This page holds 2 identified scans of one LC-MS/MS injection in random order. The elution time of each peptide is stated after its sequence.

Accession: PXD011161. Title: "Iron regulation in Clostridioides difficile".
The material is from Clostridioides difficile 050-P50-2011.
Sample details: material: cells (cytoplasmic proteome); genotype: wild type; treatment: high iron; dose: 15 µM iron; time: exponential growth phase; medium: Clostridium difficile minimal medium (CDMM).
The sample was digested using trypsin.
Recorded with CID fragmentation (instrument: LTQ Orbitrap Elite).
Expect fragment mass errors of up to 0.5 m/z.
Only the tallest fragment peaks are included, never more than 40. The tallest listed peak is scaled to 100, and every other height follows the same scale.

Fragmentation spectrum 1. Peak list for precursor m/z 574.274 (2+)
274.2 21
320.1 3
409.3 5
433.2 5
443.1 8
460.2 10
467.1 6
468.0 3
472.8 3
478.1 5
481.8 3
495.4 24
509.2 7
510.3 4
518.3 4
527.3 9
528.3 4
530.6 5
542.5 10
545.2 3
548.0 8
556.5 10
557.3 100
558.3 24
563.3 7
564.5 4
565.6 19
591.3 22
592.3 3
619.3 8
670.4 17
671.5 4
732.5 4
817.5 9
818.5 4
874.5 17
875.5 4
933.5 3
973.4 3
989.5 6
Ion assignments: {"274.2": "y2", "557.3": "y5", "670.4": "y6", "817.5": "y7", "409.3": "y7++", "989.5": "y9", "495.4": "y9++", "478.1": "b5", "591.3": "b6", "874.5": "b9", "973.4": "b10", "563.3": "a6", "460.2": "y4 or b5-H2O", "565.6": "precursor-H2O++", "558.3": "y5 isotope", "592.3": "b6 isotope", "671.5": "y6 isotope", "818.5": "y7 isotope", "875.5": "b9 isotope"}
Shortlist:
1. SAGDM[+15.9949]IPADVR (confidence 99%)
Eluted at 33.5 min

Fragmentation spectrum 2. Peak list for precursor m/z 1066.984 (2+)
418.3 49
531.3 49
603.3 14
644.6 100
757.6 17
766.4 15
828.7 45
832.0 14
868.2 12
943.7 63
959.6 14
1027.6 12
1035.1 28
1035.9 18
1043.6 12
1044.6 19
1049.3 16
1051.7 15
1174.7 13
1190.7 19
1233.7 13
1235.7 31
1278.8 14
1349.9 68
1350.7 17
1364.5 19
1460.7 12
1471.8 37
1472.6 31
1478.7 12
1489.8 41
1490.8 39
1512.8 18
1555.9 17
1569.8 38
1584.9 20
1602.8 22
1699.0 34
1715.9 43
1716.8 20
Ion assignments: {"418.3": "y3", "531.3": "y4", "644.6": "y5", "757.6": "y6", "828.7": "y7", "943.7": "y8", "1235.7": "y10", "1349.9": "y11", "1512.8": "y12", "1569.8": "y13", "1699.0": "y14", "1190.7": "b9", "1489.8": "b12", "1602.8": "b13", "1715.9": "b14", "603.3": "b5-H2O", "766.4": "b6-H2O", "1043.6": "b8-H2O", "1044.6": "b8-NH3", "1471.8": "b12-H2O", "1584.9": "b13-H2O", "1350.7": "y11 isotope", "1472.6": "b12-H2O isotope", "1490.8": "b12 isotope", "1716.8": "b14 isotope"}
Shortlist:
1. M[+15.9949]TWEGYNYEDAILINER (confidence 95%)
Eluted at 70.7 min